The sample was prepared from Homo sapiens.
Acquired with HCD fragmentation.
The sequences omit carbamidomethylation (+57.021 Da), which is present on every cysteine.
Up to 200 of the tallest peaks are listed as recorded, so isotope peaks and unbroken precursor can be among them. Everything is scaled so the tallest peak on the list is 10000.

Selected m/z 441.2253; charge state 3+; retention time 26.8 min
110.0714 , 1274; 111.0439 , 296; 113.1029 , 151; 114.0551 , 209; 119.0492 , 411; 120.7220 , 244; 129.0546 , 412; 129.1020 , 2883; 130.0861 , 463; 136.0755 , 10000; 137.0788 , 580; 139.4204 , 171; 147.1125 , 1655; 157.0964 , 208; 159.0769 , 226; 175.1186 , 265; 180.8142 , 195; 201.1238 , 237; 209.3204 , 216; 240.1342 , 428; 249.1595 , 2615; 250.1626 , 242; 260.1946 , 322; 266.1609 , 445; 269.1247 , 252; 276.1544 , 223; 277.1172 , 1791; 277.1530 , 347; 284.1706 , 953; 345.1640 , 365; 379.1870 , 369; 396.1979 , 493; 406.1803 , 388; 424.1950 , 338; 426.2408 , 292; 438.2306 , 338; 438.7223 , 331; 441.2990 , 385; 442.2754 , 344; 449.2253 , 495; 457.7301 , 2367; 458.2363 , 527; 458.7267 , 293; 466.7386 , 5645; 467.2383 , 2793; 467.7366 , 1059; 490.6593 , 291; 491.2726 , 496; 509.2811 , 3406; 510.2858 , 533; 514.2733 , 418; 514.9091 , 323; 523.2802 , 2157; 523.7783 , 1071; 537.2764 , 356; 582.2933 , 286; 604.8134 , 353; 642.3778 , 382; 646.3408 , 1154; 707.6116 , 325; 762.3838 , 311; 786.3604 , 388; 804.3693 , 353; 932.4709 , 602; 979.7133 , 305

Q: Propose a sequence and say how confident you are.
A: (ac)-AYIGTQHPQHK
Confidence in the match: very high, 99%
Next best: none found

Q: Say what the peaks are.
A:
- immonium H, 110.0714
- b1, 114.0551
- y1-H2O, 129.1020
- y1-NH3, 130.0861
- immonium Y, 136.0755
- immonium Y M+1, 137.0788
- y1, 147.1125
- internal GT, 159.0769
- internal YI-CO, 249.1595
- internal YI-CO M+1, 250.1626
- y2-H2O, 266.1609
- b2, 277.1172
- internal YI, 277.1530
- y2, 284.1706
- y6-NH3++, 379.1870
- internal GTQH, 424.1950
- y7++, 438.2306
- y8-H2O++, 457.7301
- y8-H2O++ M+1, 458.2363
- y8++, 466.7386
- y8++ M+1, 467.2383
- y8++ M+2, 467.7366
- y4-H2O, 491.2726
- y4, 509.2811
- y4 M+1, 510.2858
- y9-H2O++, 514.2733
- y9++, 523.2802
- y9++ M+1, 523.7783
- y10++, 604.8134
- y5, 646.3408
- y8, 932.4709